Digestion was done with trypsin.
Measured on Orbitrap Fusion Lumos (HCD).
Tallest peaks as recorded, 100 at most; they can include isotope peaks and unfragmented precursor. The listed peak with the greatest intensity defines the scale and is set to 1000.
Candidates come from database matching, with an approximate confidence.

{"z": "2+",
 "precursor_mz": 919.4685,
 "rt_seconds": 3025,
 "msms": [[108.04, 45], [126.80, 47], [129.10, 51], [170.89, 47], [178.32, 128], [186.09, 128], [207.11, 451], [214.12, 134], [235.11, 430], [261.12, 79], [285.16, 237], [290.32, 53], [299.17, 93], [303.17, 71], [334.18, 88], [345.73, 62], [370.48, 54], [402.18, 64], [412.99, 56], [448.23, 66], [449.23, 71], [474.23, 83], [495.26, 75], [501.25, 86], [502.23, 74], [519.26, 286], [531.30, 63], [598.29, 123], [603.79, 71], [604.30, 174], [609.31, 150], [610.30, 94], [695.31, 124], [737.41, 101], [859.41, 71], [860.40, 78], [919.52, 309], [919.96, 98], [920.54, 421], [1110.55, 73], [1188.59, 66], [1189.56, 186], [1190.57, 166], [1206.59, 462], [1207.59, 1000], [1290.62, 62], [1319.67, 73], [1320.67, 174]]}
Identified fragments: 129.10 [y1-H2O], 186.09 [internal NA], 207.11 [a2], 214.12 [internal VN], 235.11 [b2], 285.16 [internal VNA], 299.17 [internal NAL], 334.18 [b3], 448.23 [b4], 495.26 [y4], 501.25 [b5-H2O], 502.23 [b5-NH3], 519.26 [b5], 598.29 [internal PEENK], 603.79 [y10++], 609.31 [y5], 610.30 [y5 M+1], 737.41 [y6], 1188.59 [y10-H2O], 1189.56 [y10-NH3], 1190.57 [y10-NH3 M+1], 1206.59 [y10], 1319.67 [y11]
Interpretation: SFVNALPEENKNFNSK (0.99)
Modifications: none; Formula: C81H124N22O27; Calculated mass: 1836.9006 Da; Matched intensity: 51%; Bond coverage: 8 of 15; Neutral mass: 1836.922 Da